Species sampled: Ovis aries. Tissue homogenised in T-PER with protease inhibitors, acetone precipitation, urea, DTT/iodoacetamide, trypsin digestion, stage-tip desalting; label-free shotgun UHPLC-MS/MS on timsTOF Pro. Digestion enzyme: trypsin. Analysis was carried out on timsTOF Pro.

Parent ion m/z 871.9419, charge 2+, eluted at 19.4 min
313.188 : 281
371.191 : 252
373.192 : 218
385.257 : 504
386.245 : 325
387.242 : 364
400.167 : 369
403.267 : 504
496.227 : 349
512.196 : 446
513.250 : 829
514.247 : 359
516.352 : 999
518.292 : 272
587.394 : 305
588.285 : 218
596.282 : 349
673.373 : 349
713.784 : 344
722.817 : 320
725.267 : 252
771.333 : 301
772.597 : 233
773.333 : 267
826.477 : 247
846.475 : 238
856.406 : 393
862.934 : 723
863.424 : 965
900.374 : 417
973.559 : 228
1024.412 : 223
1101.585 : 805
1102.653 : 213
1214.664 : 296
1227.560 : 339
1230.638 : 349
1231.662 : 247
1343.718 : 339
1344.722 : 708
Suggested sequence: C[Pyro-carbamidomethyl]KQLEEEQQALQKK
How sure: 70%
Other candidates: none found
What each peak is: 403.267 is y3, 516.352 is y4, 587.394 is y5, 1101.585 is y9, 1230.638 is y10, 1343.718 is y11, 400.167 is b3, 513.250 is b4, 771.333 is b6, 900.374 is b7, 385.257 is y3-H2O, 386.245 is y3-NH3, 826.477 is y7-NH3, 496.227 is b4-NH3, 862.934 is parent-H2O^2, 863.424 is parent-NH3^2, 313.188 is int QAL, 371.191 is int QLE